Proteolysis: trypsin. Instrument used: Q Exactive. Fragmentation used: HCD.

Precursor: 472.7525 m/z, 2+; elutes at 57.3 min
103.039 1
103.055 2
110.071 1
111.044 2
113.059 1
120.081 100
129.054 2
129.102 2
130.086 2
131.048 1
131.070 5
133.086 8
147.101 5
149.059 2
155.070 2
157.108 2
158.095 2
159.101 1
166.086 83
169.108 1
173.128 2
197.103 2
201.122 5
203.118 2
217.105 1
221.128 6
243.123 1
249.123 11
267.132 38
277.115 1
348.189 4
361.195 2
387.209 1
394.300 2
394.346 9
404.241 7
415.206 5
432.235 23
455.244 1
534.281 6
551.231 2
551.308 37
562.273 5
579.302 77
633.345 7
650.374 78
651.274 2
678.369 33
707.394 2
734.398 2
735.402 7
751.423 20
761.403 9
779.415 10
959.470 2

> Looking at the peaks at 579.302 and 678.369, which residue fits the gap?
A residue mass of 99.068, that of valine (V), matches the observed gap of 99.067.

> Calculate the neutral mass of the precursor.
Evaluating 2 × (m/z − 1.00728) gives 943.490 Da.

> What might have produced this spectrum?
RGFAFVTF
Est. probability: 99%

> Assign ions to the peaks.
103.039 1 none
103.055 2 none
110.071 1 none
111.044 2 none
113.059 1 none
120.081 100 Imm-F
129.054 2 none
129.102 2 none
130.086 2 none
131.048 1 none
131.070 5 none
133.086 8 none
147.101 5 none
149.059 2 none
155.070 2 none
157.108 2 none
158.095 2 none
159.101 1 none
166.086 83 y1
169.108 1 none
173.128 2 internal VT-CO
197.103 2 b2-NH3
201.122 5 internal VT
203.118 2 none
217.105 1 none
221.128 6 none
243.123 1 none
249.123 11 y2-H2O
267.132 38 y2
277.115 1 none
348.189 4 y3-H2O
361.195 2 b3
387.209 1 none
394.300 2 none
394.346 9 none
404.241 7 a4
415.206 5 b4-NH3
432.235 23 b4
455.244 1 none
534.281 6 none
551.231 2 none
551.308 37 a5
562.273 5 b5-NH3
579.302 77 b5
633.345 7 none
650.374 78 a6
651.274 2 none
678.369 33 b6
707.394 2 none
734.398 2 none
735.402 7 none
751.423 20 a7
761.403 9 b7-H2O
779.415 10 b7
959.470 2 none

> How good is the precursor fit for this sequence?
Referenced to the computed m/z of 472.7531, the error is -1.2 ppm.